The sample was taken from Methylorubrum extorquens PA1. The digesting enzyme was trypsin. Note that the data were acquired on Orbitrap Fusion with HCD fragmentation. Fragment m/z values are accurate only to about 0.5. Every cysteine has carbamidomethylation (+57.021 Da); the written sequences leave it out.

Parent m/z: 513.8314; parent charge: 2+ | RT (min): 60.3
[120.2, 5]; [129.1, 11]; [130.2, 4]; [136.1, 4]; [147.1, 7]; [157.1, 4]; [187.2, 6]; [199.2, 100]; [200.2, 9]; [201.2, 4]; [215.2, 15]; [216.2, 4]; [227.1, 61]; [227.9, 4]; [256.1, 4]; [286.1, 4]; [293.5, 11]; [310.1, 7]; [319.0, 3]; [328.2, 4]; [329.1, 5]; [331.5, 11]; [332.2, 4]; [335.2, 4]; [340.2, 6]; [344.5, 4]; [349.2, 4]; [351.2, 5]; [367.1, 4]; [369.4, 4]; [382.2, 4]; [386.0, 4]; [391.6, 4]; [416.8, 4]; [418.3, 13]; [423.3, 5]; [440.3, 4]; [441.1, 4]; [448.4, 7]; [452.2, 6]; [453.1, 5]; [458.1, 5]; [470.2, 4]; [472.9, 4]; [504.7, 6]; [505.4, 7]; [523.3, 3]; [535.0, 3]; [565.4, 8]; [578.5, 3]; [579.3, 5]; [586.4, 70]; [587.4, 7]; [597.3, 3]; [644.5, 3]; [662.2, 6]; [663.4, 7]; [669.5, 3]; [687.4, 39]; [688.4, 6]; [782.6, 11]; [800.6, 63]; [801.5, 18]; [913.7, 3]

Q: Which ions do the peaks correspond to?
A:
147.1: y1
418.3: y4
586.4: y6
293.5: y6 2+
687.4: y7
800.6: y8
913.7: y9
227.1: b2
340.2: b3
129.1: y1-H2O
782.6: y8-H2O
423.3: b4-H2O
199.2: a2
587.4: y6 isotope
688.4: y7 isotope
801.5: y8 isotope

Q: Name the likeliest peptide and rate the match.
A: LLLTPASLAK
Match probability: 99%

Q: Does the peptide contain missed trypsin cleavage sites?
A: No missed cleavages.

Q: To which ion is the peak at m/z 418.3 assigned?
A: The m/z 418.3 peak is y4, meaning the last 4 residues (SLAK), charge 1+.